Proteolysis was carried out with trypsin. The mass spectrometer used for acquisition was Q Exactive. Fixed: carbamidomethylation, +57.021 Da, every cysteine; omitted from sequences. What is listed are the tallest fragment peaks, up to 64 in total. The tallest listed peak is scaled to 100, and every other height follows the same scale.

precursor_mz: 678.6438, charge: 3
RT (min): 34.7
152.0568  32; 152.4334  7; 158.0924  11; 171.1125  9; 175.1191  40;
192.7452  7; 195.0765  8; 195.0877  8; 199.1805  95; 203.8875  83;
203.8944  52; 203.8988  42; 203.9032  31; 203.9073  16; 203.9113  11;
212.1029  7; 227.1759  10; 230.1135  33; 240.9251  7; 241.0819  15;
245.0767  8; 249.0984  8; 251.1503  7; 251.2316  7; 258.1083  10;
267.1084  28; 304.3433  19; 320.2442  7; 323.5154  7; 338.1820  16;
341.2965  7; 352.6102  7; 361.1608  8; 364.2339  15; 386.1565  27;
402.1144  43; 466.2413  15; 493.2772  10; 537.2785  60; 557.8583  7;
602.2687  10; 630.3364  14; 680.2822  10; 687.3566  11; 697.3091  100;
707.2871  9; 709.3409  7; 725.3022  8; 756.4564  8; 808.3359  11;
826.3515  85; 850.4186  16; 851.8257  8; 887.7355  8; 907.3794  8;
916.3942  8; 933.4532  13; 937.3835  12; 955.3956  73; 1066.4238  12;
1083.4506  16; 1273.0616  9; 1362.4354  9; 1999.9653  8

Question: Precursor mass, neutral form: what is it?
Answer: 2032.910 Da [(m/z − 1.00728) × 3].

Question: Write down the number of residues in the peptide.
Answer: The peptide is 16 residues long.

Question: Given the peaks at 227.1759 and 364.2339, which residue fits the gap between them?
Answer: The spacing comes out at 137.0580. That corresponds to histidine (H), residue mass 137.0589.

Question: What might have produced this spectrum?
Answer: IIHEHGYTQEECAQYR, confident, 99%

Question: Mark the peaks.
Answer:
175.12	y1
338.18	y2
466.24	y3
537.28	y4
697.31	y5
826.35	y6
955.40	y7
1083.45	y8
227.18	b2
364.23	b3
493.28	b4
630.34	b5
687.36	b6
850.42	b7
158.09	y1-NH3
680.28	y5-NH3
808.34	y6-H2O
937.38	y7-H2O
1066.42	y8-NH3
933.45	b8-H2O
199.18	a2
195.09	int(HG)
212.10	int(TQ-H2O)
230.11	int(TQ)
249.10	int(HE-H2O)
251.15	int(IH)
258.11	int(QE)
267.11	int(HE)

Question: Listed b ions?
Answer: b2, b3, b4, b5, b6 and b7.